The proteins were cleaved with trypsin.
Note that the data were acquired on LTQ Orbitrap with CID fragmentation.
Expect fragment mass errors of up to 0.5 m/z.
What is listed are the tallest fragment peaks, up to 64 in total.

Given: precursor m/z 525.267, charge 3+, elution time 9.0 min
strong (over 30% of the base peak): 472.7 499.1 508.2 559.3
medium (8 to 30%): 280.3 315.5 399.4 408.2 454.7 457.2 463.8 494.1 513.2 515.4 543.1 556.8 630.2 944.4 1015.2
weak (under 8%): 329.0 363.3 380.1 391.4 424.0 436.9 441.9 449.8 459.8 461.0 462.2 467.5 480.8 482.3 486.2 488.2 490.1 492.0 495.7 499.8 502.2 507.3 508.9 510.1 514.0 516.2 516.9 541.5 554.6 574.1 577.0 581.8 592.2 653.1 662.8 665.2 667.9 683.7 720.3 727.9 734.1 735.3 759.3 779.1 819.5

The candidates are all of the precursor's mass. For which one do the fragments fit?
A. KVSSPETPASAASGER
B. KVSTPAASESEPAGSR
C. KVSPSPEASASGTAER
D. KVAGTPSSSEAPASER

D

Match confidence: 0.99
Annotation: 280.3 (y5^2), 399.4 (b9-H2O^2), 408.2 (b9^2), 457.2 (b5), 462.2 (y4), 463.8 (b10-H2O^2), 472.7 (b10^2), 499.1 (b11-H2O^2), 508.2 (b11^2), 556.8 (b12^2), 559.3 (y5), 592.2 (b13^2), 630.2 (y6), 759.3 (y7), 944.4 (b10)